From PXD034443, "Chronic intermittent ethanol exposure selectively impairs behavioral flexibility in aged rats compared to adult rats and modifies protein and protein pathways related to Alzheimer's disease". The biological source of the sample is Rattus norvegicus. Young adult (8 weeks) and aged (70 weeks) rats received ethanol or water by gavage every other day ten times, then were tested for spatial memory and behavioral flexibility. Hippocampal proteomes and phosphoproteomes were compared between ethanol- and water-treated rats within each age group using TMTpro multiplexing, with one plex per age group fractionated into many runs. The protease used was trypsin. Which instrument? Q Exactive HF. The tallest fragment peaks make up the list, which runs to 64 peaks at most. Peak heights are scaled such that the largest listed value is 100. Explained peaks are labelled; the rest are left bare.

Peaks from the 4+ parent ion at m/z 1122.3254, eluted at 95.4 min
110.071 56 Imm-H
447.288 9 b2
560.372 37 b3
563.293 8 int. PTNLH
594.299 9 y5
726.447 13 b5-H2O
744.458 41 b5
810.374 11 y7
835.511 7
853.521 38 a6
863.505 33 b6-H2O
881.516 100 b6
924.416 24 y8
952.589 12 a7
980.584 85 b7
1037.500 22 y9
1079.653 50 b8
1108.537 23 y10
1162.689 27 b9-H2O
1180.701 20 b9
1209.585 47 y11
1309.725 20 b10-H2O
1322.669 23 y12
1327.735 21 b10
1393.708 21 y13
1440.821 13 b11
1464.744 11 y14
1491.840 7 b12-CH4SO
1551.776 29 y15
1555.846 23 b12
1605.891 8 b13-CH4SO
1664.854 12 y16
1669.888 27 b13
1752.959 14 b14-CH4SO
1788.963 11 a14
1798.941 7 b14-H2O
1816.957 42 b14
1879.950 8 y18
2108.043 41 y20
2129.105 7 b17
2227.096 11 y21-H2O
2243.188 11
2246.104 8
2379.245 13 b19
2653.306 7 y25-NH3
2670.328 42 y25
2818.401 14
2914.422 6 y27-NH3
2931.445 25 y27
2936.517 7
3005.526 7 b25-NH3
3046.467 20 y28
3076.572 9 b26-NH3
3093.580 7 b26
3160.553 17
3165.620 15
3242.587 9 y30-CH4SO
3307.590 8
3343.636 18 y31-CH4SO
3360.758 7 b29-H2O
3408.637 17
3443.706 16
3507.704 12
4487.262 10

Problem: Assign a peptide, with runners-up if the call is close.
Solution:
1) (+304.21)-AALPSHVVTM(+15.99)LDNFPTNLHPMSQLSAAITALNSESNFAR (0.99)

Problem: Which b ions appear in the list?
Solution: b2, b3, b5, b6, b7, b8, b9, b10, b11, b12, b13, b14, b17, b19 and b26.

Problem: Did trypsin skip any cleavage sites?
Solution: No site was missed.